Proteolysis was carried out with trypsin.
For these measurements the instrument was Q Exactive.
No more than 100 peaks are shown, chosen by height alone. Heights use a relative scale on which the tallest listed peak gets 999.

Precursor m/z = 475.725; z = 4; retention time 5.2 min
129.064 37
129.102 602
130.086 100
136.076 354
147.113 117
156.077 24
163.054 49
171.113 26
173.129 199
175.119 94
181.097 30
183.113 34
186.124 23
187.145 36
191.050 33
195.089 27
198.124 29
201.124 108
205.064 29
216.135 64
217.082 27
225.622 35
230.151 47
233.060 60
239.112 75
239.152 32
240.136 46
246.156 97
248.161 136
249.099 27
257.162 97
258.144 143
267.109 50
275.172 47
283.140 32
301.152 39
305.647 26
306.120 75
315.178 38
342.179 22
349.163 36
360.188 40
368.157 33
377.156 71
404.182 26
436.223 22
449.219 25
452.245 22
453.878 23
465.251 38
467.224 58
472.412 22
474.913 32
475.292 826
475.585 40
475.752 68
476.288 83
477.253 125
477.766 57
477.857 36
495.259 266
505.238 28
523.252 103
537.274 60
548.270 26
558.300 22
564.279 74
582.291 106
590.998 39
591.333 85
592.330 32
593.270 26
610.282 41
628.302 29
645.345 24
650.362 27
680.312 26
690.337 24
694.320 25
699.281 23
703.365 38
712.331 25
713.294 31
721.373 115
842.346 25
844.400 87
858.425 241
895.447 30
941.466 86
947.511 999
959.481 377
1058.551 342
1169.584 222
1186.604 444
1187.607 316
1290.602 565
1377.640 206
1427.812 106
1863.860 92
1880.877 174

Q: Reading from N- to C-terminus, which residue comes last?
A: Lysine (K)

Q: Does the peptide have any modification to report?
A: No, nothing to report.

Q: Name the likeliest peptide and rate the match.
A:
  SKGSYSCEVTHEGSTVTK | almost certain, 99%

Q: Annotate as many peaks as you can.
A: 129.10 is y1-H2O; 130.09 is y1-NH3; 136.08 is imm. Y; 147.11 is y1; 198.12 is b2-H2O; 216.14 is b2; 230.15 is y2-H2O; 248.16 is y2; 305.65 is b6 2+; 342.18 is b4-H2O; 360.19 is b4; 368.16 is int THE; 436.22 is int KGSY; 467.22 is int EVTH; 495.26 is a5; 505.24 is b5-H2O; 523.25 is b5; 582.29 is a6; 610.28 is b6; 680.31 is y13-H2O 2+; 703.37 is y7-H2O; 713.29 is b7; 721.37 is y7; 941.47 is y9-H2O; 959.48 is y9; 1058.55 is y10; 1169.58 is y11-H2O; 1290.60 is y12; 1377.64 is y13

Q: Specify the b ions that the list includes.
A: b2, b4, b5, b6 and b7.

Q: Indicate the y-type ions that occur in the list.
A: y1, y2, y7, y9, y10, y12 and y13.

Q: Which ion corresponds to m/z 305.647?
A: m/z 305.647 is assigned as b6 2+, that is, the first 6 residues (SKGSYS), charge 2+.

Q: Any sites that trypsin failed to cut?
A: 1, namely after K2.